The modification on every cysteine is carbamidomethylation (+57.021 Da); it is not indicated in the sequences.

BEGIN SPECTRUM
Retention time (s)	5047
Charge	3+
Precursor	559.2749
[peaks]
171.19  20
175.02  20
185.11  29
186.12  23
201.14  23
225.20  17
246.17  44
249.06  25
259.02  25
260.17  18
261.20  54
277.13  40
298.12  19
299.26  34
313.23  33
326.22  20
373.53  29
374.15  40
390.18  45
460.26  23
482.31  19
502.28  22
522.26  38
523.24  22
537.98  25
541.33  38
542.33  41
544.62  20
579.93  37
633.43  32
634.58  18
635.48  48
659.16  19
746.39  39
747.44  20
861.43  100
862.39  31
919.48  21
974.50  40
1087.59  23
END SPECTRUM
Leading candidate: GAGEEEEIDIMELLK (confidence 0.99)
Molecular formula: C71H118N16O28S; Calculated mass: 1674.8022 Da; Mass error: +0.4 ppm; Intensity explained: 28%; Cleavages seen: 5 of 14; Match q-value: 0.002; Observed mass: 1674.803 Da; Stretches of unproven order: G1-E7, E12-K15
Explained peaks:
373.53 → y3 or y6²⁺
502.28 → y4
522.26 → b10²⁺
633.43 → y5
746.39 → y6
747.44 → y6 iso1
861.43 → y7
862.39 → y7 iso1
974.50 → y8

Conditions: The sample was taken from Homo sapiens. Sample details: material: skeletal muscle biopsy; clinical group: healthy (no neuromuscular disorder); extract: whole tissue protein lysate, tryptic digest. Proteins were cut into peptides with trypsin. Run on Orbitrap Fusion Lumos, fragmented with HCD. Fragment masses are of low resolution, good to about 0.5 m/z.